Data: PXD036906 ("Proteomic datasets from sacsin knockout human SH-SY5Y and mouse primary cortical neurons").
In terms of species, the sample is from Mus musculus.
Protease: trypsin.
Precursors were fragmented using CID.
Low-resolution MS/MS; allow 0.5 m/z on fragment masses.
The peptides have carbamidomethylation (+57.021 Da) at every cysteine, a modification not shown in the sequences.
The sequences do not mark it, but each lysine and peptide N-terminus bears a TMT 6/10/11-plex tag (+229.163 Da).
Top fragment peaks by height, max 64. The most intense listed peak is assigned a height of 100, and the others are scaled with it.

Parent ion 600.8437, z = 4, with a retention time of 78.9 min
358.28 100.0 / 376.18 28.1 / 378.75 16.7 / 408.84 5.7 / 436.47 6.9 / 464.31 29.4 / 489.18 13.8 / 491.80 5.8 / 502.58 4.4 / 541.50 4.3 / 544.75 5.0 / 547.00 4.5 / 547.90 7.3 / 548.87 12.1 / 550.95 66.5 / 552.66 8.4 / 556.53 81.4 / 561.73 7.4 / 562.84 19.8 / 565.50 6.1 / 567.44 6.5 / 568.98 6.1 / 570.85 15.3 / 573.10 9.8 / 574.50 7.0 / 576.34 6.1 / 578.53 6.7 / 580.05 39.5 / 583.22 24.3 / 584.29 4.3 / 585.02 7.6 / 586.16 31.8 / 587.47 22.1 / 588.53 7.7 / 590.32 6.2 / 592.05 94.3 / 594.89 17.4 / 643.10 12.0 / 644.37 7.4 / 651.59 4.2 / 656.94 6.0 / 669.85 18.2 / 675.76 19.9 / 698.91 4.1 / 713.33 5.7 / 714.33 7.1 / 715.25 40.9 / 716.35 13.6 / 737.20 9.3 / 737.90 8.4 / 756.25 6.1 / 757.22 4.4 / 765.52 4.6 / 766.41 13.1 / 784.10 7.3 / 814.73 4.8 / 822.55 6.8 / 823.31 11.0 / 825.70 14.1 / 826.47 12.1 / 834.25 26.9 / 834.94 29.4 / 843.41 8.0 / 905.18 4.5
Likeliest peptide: AAGTLLNGPPQFSTTPEIK, probability 0.99
PTMs: only the fixed ones
Chemical formula: C103[13C]8H180N24[15N]2O32
Theoretical neutral mass: 2399.3466 Da
Mass error: -0.4 ppm
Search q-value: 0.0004
Protein: CCR4-NOT transcription complex subunit 3 (Cnot3, Q8K0V4)
Protein's organism: Mus musculus
Residues the ladder does not order: A1-L5, N7-G8, P9-T15, P16-E17
Fragment assignments:
358.28 100.0 [y4++ or y1-H2O] / 376.18 28.1 [y1] / 378.75 16.7 [?] / 408.84 5.7 [?] / 436.47 6.9 [?] / 464.31 29.4 [?] / 489.18 13.8 [y2] / 491.80 5.8 [?] / 502.58 4.4 [?] / 541.50 4.3 [?] / 544.75 5.0 [?] / 547.00 4.5 [?] / 547.90 7.3 [?] / 548.87 12.1 [?] / 550.95 66.5 [?] / 552.66 8.4 [?] / 556.53 81.4 [?] / 561.73 7.4 [?] / 562.84 19.8 [?] / 565.50 6.1 [?] / 567.44 6.5 [?] / 568.98 6.1 [?] / 570.85 15.3 [?] / 573.10 9.8 [?] / 574.50 7.0 [?] / 576.34 6.1 [?] / 578.53 6.7 [?] / 580.05 39.5 [?] / 583.22 24.3 [?] / 584.29 4.3 [?] / 585.02 7.6 [?] / 586.16 31.8 [?] / 587.47 22.1 [?] / 588.53 7.7 [?] / 590.32 6.2 [?] / 592.05 94.3 [?] / 594.89 17.4 [?] / 643.10 12.0 [b5] / 644.37 7.4 [?] / 651.59 4.2 [?] / 656.94 6.0 [?] / 669.85 18.2 [?] / 675.76 19.9 [?] / 698.91 4.1 [?] / 713.33 5.7 [?] / 714.33 7.1 [?] / 715.25 40.9 [y4] / 716.35 13.6 [y4 isotope] / 737.20 9.3 [y11++] / 737.90 8.4 [?] / 756.25 6.1 [b6] / 757.22 4.4 [?] / 765.52 4.6 [?] / 766.41 13.1 [?] / 784.10 7.3 [?] / 814.73 4.8 [?] / 822.55 6.8 [?] / 823.31 11.0 [y13++] / 825.70 14.1 [?] / 826.47 12.1 [?] / 834.25 26.9 [?] / 834.94 29.4 [?] / 843.41 8.0 [?] / 905.18 4.5 [?]